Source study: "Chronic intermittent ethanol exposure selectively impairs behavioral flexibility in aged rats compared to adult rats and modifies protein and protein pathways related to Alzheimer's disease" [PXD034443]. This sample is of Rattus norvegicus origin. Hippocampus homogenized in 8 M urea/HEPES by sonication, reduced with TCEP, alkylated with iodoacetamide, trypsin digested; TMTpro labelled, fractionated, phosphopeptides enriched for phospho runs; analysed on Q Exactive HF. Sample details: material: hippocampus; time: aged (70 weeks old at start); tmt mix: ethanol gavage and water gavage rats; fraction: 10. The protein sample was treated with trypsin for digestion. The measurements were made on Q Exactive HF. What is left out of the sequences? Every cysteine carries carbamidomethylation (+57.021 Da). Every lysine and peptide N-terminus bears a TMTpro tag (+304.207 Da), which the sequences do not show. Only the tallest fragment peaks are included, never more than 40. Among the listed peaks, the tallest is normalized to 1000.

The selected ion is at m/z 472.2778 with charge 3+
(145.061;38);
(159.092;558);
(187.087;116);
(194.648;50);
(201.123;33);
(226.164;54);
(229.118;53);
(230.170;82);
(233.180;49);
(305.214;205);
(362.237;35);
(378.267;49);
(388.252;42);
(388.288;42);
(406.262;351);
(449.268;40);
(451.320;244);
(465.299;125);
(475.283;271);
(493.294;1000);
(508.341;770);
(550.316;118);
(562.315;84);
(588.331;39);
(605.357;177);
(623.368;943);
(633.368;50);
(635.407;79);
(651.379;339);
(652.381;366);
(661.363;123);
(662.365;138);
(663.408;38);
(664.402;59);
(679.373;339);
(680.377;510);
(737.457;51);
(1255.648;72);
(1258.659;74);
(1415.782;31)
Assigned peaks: 451.320 (y1 +K); 226.164 (y1^2+); 508.341 (y2 +G); 623.368 (y3 +D); 406.262 (b1 +T); 493.294 (b2 +S); 679.373 (b3 +W); 605.357 (y3-H2O); 475.283 (b2-H2O); 661.363 (b3-H2O); 378.267 (a1); 465.299 (a2); 651.379 (a3); 201.123 (internal-LD-CO); 229.118 (internal-LD); 159.092 (Imm-W); 305.214 (intact tag)
Shortlist:
1) TSWLDGK (confidence 99%)
Mods: only the fixed ones; Elemental formula: C52[13C]14H105N11[15N]4O18; Error: +0.2 ppm; Backbone bonds with an ion: 6 of 6; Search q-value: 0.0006; From protein: Peptidyl-prolyl cis-trans isomerase B (Ppib, P24368); Taxon: Rattus norvegicus; Observed mass: 1413.812 Da